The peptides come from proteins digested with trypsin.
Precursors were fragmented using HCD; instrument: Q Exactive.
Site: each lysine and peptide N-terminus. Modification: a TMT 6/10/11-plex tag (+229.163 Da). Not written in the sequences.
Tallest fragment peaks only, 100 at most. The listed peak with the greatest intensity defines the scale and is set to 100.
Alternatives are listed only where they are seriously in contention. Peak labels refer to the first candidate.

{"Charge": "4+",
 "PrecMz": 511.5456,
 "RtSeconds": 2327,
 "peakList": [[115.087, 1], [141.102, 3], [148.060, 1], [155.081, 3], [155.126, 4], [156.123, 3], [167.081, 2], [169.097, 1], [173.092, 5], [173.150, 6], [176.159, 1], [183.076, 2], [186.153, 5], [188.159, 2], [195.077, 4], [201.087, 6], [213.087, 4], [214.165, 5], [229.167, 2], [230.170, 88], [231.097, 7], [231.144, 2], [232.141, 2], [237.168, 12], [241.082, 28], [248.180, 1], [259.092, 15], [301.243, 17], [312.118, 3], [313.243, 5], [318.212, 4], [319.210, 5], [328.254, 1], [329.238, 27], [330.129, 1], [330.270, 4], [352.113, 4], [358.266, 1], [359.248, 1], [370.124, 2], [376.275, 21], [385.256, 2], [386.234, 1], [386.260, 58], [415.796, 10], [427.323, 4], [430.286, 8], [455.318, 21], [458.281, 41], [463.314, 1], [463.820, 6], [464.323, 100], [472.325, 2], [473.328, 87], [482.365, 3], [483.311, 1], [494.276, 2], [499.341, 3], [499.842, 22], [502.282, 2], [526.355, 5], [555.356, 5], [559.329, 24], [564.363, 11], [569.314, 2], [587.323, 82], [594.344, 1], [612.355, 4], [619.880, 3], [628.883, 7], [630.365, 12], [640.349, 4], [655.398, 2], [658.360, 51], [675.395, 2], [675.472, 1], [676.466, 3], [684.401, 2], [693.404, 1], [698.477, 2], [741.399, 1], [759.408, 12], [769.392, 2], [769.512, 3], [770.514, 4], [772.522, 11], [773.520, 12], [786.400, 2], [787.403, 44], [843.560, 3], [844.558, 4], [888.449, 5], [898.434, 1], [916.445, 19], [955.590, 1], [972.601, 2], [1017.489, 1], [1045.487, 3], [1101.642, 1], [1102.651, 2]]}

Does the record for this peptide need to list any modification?
Modifications to report: none.

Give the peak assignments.
376.275 y1 +K | 473.328 y2 +P | 237.168 y2^2 | 415.796 y3^2 +K | 464.323 y4^2 +P | 499.842 y5^2 +A | 564.363 y6^2 +E | 628.883 y7^2 +E | 693.404 y8^2 +E | 329.238 b1 +V | 458.281 b2 +E | 587.323 b3 +E | 658.360 b4 +A | 787.403 b5 +E | 916.445 b6 +E | 1045.487 b7 +E | 358.266 y1-H2O | 359.248 y1-NH3 | 455.318 y2-H2O | 555.356 y6-H2O^2 | 619.880 y7-H2O^2 | 684.401 y8-H2O^2 | 569.314 b3-H2O | 640.349 b4-H2O | 769.392 b5-H2O | 898.434 b6-H2O | 301.243 a1 | 430.286 a2 | 559.329 a3 | 630.365 a4 | 759.408 a5 | 888.449 a6 | 1017.489 a7 | 141.102 internal-AP-CO | 169.097 internal-AP | 173.092 internal-EA-CO | 183.076 internal-EA-H2O | 201.087 internal-EA | 231.097 internal-EE-CO | 241.082 internal-EE-H2O | 259.092 internal-EE | 312.118 internal-EEA-H2O | 330.129 internal-EEA | 526.355 internal-APK | 655.398 internal-EAPK | 230.170 tag ion

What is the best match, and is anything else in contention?
1. VEEAEEEAPKPK | 99%

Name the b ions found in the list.
b1, b2, b3, b4, b5, b6 and b7.